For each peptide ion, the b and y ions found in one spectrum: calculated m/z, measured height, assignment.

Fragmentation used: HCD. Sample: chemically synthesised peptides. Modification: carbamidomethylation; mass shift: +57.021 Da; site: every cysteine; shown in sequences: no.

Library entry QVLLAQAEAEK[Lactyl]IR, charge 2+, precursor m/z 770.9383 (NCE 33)
mz=175.119 i=120 label=y1
mz=228.134 i=352 label=b2
mz=288.203 i=49 label=y2
mz=341.218 i=328 label=b3
mz=454.302 i=54 label=b4
mz=488.319 i=99 label=y3
mz=508.772 i=7 label=y8(2+)
mz=525.340 i=29 label=b5
mz=617.362 i=75 label=y4
mz=653.398 i=5 label=b6
mz=688.399 i=219 label=y5
mz=817.441 i=302 label=y6
mz=888.479 i=532 label=y7
mz=1016.537 i=562 label=y8
mz=1053.557 i=23 label=b10
mz=1087.574 i=1000 label=y9
mz=1200.658 i=539 label=y10
mz=1313.742 i=526 label=y11
mz=1412.811 i=23 label=y12

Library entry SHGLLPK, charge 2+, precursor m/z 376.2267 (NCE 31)
mz=147.113 i=470 label=y1
mz=225.098 i=745 label=b2
mz=244.166 i=1000 label=y2
mz=254.648 i=5 label=b5(2+)
mz=282.120 i=190 label=b3
mz=332.711 i=420 label=y6(2+)
mz=357.250 i=69 label=y3
mz=395.204 i=350 label=b4
mz=470.334 i=29 label=y4
mz=508.288 i=599 label=b5
mz=527.355 i=537 label=y5
mz=605.341 i=109 label=b6
mz=664.414 i=1 label=y6

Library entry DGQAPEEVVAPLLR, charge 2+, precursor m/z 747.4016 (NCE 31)
mz=173.056 i=171 label=b2
mz=175.119 i=577 label=y1
mz=288.203 i=124 label=y2
mz=301.114 i=810 label=b3
mz=372.151 i=259 label=b4
mz=401.287 i=62 label=y3
mz=469.204 i=14 label=b5
mz=498.340 i=256 label=y4
mz=513.303 i=41 label=y9(2+)
mz=561.830 i=231 label=y10(2+)
mz=569.377 i=374 label=y5
mz=661.377 i=15 label=y12(2+)
mz=668.445 i=343 label=y6
mz=727.289 i=41 label=b7
mz=767.514 i=266 label=y7
mz=826.358 i=16 label=b8
mz=896.556 i=213 label=y8
mz=925.426 i=20 label=b9
mz=1025.599 i=187 label=y9
mz=1122.652 i=1000 label=y10
mz=1193.689 i=147 label=y11

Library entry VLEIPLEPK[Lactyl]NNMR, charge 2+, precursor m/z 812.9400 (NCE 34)
mz=175.119 i=69 label=y1
mz=213.160 i=390 label=b2
mz=306.159 i=12 label=y2
mz=342.202 i=375 label=b3
mz=416.211 i=38 label=y6(2+)
mz=420.202 i=12 label=y3
mz=455.286 i=26 label=b4
mz=534.245 i=15 label=y4
mz=552.339 i=9 label=b5
mz=585.800 i=72 label=y9(2+)
mz=642.342 i=8 label=y10(2+)
mz=734.361 i=11 label=y5
mz=831.414 i=410 label=y6
mz=960.457 i=121 label=y7
mz=1073.541 i=57 label=y8
mz=1091.635 i=10 label=b9
mz=1170.594 i=1000 label=y9
mz=1283.678 i=45 label=y10
mz=1412.720 i=47 label=y11

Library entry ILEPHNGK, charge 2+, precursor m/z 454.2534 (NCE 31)
mz=147.113 i=44 label=y1
mz=204.134 i=31 label=y2
mz=227.175 i=597 label=b2
mz=228.122 i=15 label=y4(2+)
mz=276.648 i=94 label=y5(2+)
mz=318.177 i=192 label=y3
mz=341.169 i=11 label=y6(2+)
mz=356.218 i=53 label=b3
mz=397.711 i=56 label=y7(2+)
mz=453.271 i=2 label=b4
mz=455.236 i=371 label=y4
mz=552.289 i=1000 label=y5
mz=590.330 i=2 label=b5
mz=681.331 i=351 label=y6
mz=704.373 i=1 label=b6
mz=761.394 i=4 label=b7
mz=794.416 i=353 label=y7

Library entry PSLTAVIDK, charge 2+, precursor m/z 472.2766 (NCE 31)
mz=147.113 i=611 label=y1
mz=185.092 i=686 label=b2
mz=237.650 i=5 label=y4(2+)
mz=262.140 i=419 label=y2
mz=298.176 i=299 label=b3
mz=470.261 i=228 label=b5
mz=474.292 i=194 label=y4
mz=545.329 i=200 label=y5
mz=569.329 i=182 label=b6
mz=646.377 i=216 label=y6
mz=682.413 i=57 label=b7
mz=759.461 i=408 label=y7
mz=846.493 i=1000 label=y8

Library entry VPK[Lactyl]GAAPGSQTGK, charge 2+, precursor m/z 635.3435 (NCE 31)
mz=147.113 i=756 label=y1
mz=197.128 i=90 label=b2
mz=204.134 i=205 label=y2
mz=305.182 i=169 label=y3
mz=337.677 i=27 label=y7(2+)
mz=397.245 i=134 label=b3
mz=408.714 i=8 label=y9(2+)
mz=433.241 i=37 label=y4
mz=454.266 i=53 label=b4
mz=520.273 i=51 label=y5
mz=525.303 i=32 label=b5
mz=537.283 i=206 label=y11(2+)
mz=562.291 i=7 label=b12(2+)
mz=577.294 i=203 label=y6
mz=585.809 i=1000 label=y12(2+)
mz=596.340 i=49 label=b6
mz=674.347 i=554 label=y7
mz=745.384 i=166 label=y8
mz=816.421 i=75 label=y9
mz=873.442 i=462 label=y10
mz=1073.559 i=249 label=y11
mz=1123.574 i=11 label=b12

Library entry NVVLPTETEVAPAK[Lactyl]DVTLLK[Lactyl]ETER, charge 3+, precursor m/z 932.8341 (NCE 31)
mz=175.119 i=208 label=y1
mz=214.119 i=774 label=b2
mz=304.162 i=129 label=y2
mz=313.187 i=1000 label=b3
mz=367.688 i=20 label=y5(2+)
mz=405.209 i=164 label=y3
mz=424.230 i=30 label=y6(2+)
mz=426.271 i=198 label=b4
mz=480.772 i=6 label=y7(2+)
mz=523.324 i=13 label=b5
mz=534.252 i=315 label=y4
mz=580.830 i=9 label=y9(2+)
mz=638.343 i=16 label=y10(2+)
mz=734.368 i=458 label=y5
mz=738.401 i=18 label=y11(2+)
mz=753.414 i=54 label=b7
mz=761.412 i=12 label=b14(2+)
mz=773.920 i=4 label=y12(2+)
mz=822.446 i=182 label=y13(2+)
mz=847.452 i=472 label=y6
mz=854.462 i=35 label=b8
mz=857.965 i=15 label=y14(2+)
mz=907.499 i=1 label=y15(2+)
mz=960.536 i=199 label=y7
mz=975.525 i=7 label=b18(2+)
mz=983.504 i=40 label=b9
mz=1022.544 i=4 label=y17(2+)
mz=1061.584 i=440 label=y8
mz=1082.573 i=68 label=b10
mz=1137.589 i=28 label=y19(2+)
mz=1153.610 i=93 label=b11
mz=1160.652 i=156 label=y9
mz=1186.116 i=4 label=y20(2+)
mz=1242.658 i=9 label=y21(2+)
mz=1250.663 i=9 label=b12
mz=1275.679 i=203 label=y10
mz=1321.700 i=7 label=b13
mz=1475.795 i=33 label=y11
mz=1521.816 i=6 label=b14
mz=1546.832 i=15 label=y12
mz=1643.885 i=221 label=y13
mz=1714.922 i=42 label=y14
mz=1813.991 i=7 label=y15